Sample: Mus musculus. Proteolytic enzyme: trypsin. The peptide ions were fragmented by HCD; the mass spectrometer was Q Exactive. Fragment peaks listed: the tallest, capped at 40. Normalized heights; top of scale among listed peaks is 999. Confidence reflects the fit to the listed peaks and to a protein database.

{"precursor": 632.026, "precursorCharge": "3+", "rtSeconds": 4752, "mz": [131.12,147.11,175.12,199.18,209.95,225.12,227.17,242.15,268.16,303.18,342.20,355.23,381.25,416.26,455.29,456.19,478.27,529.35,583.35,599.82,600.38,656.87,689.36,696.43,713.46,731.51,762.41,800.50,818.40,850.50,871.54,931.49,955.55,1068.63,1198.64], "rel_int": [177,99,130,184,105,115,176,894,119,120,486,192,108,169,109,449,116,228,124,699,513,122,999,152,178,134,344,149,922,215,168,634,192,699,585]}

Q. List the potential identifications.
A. IQLLDLPGIIEGAK(gg)DGK, probability 95%

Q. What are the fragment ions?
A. 689.36 [y6], 818.40 [y7], 242.15 [b2], 599.82 [y11++], 931.49 [y8], 1198.64 [y11], 342.20 [internal LLD], 850.50 [b8], 355.23 [b3], 199.18 [internal LL-CO], 227.17 [internal LL], 696.43 [b6], 583.35 [b5], 268.16 [internal LPG], 225.12 [b2-NH3], 455.29 [internal LLDL], 381.25 [internal LPGI], 147.11 [y1]
Probable co-eluting peptide: IGLIHGHQVIPWGDMASLALLQR (4+, m/z 632.10): 175.12 [y1], 303.18 [y2], 416.26 [y3], 529.35 [y4], 600.38 [y5], 713.46 [y6], 800.50 [y7], 871.54 [y8], 955.55 [b9], 1068.63 [b10]